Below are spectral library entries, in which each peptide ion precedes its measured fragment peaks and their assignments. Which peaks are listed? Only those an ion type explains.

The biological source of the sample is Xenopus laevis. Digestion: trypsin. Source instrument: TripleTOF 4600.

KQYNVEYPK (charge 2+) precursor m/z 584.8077
mass_to_charge: 1168.610 height: 100 ion: p, mass_to_charge: 1040.521 height: 7 ion: y8, mass_to_charge: 925.450 height: 11 ion: b7, mass_to_charge: 912.458 height: 17 ion: y7, mass_to_charge: 762.386 height: 3 ion: b6
mass_to_charge: 749.384 height: 5 ion: y6, mass_to_charge: 745.343 height: 5 ion: b6-NH3, mass_to_charge: 576.292 height: 4 ion: p-NH3²⁺, mass_to_charge: 536.286 height: 3 ion: y4, mass_to_charge: 534.267 height: 3 ion: b4
mass_to_charge: 407.233 height: 8 ion: y3, mass_to_charge: 343.167 height: 4 ion: internal NVE, mass_to_charge: 244.164 height: 15 ion: y2, mass_to_charge: 239.150 height: 4 ion: b2-H2O
Probability correct: 99%